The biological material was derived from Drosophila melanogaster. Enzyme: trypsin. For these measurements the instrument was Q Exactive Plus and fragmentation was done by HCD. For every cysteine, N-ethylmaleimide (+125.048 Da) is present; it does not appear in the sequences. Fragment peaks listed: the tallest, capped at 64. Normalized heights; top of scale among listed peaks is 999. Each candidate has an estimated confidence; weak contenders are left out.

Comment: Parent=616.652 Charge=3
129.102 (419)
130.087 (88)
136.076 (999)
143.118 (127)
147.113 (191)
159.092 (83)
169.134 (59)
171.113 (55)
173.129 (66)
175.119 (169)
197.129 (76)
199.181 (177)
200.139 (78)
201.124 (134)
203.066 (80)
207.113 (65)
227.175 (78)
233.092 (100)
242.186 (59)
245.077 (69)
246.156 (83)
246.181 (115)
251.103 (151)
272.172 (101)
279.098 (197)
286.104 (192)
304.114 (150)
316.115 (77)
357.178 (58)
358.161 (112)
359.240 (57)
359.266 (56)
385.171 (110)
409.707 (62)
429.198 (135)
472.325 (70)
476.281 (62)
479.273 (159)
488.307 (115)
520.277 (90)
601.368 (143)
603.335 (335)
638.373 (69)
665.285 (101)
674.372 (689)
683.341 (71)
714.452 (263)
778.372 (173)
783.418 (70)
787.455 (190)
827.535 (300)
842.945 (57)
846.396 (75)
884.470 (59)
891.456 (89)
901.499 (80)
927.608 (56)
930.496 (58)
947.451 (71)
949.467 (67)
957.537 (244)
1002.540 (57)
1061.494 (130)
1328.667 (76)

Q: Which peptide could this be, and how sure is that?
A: YDLKYYTNLADELVK - 99%

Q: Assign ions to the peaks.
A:
ion	m/z
y1-H2O	129.102
y1-NH3	130.087
immonium Y	136.076
y1	147.113
int LK	242.186
int DE	245.077
y2	246.181
a2	251.103
b2	279.098
int ADE	316.115
int DEL	358.161
y3	359.266
int LADE	429.198
y4	488.307
b4	520.277
y5	603.335
y6	674.372
b5	683.341
y7	787.455
y14^2	842.945
b6	846.396
y8-NH3	884.470
y8	901.499
b7	947.451
y9	1002.540
b8	1061.494
y11	1328.667
Further peaks fit a co-eluting peptide: SDTVLLELIAR [z=2] - y1 175.119, b2 203.066, y2 246.156, b3 304.114, y3 359.240, y4 472.325, y5 601.368, y6 714.452, y7 827.535